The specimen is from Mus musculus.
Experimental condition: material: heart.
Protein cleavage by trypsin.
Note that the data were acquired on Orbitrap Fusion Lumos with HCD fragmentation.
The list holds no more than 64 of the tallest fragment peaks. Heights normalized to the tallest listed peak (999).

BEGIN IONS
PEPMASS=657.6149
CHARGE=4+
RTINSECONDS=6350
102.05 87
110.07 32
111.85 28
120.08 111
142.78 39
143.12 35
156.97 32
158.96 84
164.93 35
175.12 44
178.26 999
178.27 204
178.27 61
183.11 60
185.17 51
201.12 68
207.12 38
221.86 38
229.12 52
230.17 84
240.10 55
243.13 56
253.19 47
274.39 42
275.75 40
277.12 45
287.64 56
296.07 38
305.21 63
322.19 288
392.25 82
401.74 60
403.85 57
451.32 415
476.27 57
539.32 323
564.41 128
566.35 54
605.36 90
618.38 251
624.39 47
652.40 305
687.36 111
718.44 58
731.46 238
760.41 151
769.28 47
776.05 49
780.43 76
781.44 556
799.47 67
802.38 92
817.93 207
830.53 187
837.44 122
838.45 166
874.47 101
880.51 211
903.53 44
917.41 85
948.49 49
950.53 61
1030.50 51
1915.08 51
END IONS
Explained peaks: 175.12 y1; 322.19 y2; 287.64 y4++; 687.36 y5; 802.38 y6; 917.41 y7; 1030.50 y8; 760.41 y10++; 817.93 y11++; 874.47 y12++; 392.25 b1; 539.32 b2; 652.40 b3; 781.44 b4; 880.51 b5; 799.47 b9++; 605.36 int DGK(tmtpro); 718.44 int LDGK(tmtpro); 102.05 imm(E); 110.07 imm(H); 120.08 imm(F); 305.21 cleaved tag
Call: (tmtpro)-SFLEVLDGK(tmtpro)IDDLHDFR
ID confidence: 99%
PTMs: a TMTpro tag on the N-terminus and a TMTpro tag on K9; Intensity explained: 42%; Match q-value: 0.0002; From protein: Homer protein homolog 2 (Homer2, Q9QWW1); Protein's organism: Mus musculus; Precursor neutral mass: 2626.430 Da